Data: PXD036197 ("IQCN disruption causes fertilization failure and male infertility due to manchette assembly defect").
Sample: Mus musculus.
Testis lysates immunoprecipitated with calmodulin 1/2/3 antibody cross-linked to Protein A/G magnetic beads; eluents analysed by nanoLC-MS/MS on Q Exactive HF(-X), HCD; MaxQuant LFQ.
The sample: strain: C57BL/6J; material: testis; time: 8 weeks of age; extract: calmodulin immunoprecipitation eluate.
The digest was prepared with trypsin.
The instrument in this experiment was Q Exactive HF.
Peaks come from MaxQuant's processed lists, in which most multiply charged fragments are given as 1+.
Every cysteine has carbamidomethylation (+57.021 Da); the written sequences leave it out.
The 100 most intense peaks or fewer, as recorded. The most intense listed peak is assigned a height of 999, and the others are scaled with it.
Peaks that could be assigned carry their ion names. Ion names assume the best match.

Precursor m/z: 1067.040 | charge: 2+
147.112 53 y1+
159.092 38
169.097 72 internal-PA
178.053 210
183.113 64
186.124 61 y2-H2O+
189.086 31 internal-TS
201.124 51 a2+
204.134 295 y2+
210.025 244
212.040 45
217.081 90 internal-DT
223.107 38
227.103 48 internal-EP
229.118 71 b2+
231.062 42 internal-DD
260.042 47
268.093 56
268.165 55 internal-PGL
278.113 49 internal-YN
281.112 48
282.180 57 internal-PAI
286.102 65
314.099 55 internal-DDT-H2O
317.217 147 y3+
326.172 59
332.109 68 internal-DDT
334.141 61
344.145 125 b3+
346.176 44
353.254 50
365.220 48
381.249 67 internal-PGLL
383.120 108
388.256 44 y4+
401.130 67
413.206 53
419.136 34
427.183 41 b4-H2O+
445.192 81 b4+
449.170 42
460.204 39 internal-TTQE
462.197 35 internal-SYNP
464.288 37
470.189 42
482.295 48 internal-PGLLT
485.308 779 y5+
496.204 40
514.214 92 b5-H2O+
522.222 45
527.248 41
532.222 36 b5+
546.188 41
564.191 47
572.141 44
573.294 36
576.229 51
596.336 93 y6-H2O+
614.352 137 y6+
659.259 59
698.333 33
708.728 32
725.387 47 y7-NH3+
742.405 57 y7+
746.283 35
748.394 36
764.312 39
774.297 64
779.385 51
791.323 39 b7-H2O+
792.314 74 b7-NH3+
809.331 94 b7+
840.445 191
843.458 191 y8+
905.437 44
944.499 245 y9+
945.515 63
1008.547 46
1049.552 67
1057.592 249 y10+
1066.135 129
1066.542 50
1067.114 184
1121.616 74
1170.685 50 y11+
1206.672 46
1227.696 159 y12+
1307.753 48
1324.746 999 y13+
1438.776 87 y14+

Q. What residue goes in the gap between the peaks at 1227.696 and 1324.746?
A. Observed difference: 97.050. Matching residue: proline (P). Residue mass: 97.053.

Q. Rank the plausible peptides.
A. LDDTSYNPGLLTTQEPAIGK 99%

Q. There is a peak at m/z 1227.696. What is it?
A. That's y12+ at m/z 1227.696, in other words the last 12 residues (GLLTTQEPAIGK), charge 1+.

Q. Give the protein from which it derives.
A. Junctional cadherin 5-associated protein (Jcad, Q5DTX6), residues 451 to 470.